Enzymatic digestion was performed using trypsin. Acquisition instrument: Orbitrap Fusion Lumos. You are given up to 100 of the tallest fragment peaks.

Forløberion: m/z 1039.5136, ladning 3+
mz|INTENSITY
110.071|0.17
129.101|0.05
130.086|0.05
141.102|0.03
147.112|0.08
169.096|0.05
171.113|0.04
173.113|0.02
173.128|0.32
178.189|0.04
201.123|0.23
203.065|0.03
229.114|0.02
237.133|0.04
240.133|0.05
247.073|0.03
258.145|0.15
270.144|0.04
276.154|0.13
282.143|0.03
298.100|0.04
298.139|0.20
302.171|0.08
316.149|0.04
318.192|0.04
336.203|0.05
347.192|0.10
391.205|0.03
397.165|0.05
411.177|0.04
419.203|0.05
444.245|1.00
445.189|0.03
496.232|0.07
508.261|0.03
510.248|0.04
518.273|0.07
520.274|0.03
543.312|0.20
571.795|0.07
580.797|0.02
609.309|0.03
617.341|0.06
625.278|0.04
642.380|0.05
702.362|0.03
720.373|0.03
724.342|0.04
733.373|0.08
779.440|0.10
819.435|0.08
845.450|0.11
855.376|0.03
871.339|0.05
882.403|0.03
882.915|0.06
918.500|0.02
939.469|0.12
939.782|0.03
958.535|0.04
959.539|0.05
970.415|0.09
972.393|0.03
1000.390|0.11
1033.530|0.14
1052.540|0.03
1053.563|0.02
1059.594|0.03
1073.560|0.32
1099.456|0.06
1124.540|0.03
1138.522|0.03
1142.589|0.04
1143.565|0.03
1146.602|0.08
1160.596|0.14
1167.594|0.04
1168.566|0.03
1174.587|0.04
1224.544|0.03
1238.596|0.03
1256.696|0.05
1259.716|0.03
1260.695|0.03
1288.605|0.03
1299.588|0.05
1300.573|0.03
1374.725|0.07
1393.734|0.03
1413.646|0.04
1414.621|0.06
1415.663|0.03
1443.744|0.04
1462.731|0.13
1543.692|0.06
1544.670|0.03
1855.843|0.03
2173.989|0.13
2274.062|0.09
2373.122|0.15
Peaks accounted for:
444.245,y4
173.128,a2
201.123,b2
543.312,y5
298.139,internal PAE
110.071,imm. H
258.145,y2-18
1033.530,b10
276.154,y2
939.469,y8
347.192,y3
779.440,y7
302.171,b3
147.112,y1
1146.602,b11
819.435,b8
1374.725,b13
496.232,internal C[Carbamidomethyl]HVV
518.273,y9-17^2
617.341,internal PPSHVV
419.203,internal PPSH
129.101,y1-18
642.380,y6
336.203,internal HVV
169.096,internal PA
130.086,y1-17
397.165,internal C[Carbamidomethyl]HV
316.149,internal LDS
411.177,internal LC[Carbamidomethyl]H
237.133,internal HV
1443.744,b14-18
1413.646,y12
510.248,internal LC[Carbamidomethyl]HV
247.073,internal DM
702.362,b7-18
203.065,internal DS
445.189,internal DSIE
720.373,b7
141.102,internal PA-28
508.261,b10-18^2
282.143,internal PPS
918.500,b9
Best candidate: SITPPSHVVDLLDSIEDMDLC[Carbamidomethyl]HVVPAEK, 99%
Theoretical neutral mass: 3115.5206 Da
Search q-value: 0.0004
Observed mass: 3115.519 Da